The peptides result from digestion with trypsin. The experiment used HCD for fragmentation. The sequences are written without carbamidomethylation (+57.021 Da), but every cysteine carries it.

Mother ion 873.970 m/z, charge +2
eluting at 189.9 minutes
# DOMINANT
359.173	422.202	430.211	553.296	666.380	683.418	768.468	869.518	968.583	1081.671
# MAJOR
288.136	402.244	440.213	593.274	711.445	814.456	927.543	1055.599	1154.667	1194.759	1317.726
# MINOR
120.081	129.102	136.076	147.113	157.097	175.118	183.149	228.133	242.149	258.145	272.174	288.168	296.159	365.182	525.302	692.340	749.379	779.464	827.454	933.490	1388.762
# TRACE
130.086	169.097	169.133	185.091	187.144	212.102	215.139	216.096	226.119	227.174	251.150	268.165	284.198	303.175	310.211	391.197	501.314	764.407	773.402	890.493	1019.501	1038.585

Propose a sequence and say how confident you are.
(+43.01)-LMAAYVQLMPALVQR
ID confidence: 99%

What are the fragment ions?
129.102 = a1; 136.076 = imm(Y); 157.097 = b1; 169.097 = internal-PA; 175.118 = y1; 228.133 = internal-VQ; 242.149 = internal-QL; 284.198 = internal-ALV; 288.136 = b2; 303.175 = y2; 359.173 = b3; 391.197 = internal-YVQ; 402.244 = y3; 430.211 = b4; 593.274 = b5; 683.418 = y6; 692.340 = b6; 814.456 = y7; 927.543 = y8; 933.490 = b8; 1055.599 = y9; 1154.667 = y10; 1317.726 = y11; 1388.762 = y12

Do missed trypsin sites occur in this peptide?
Zero missed sites.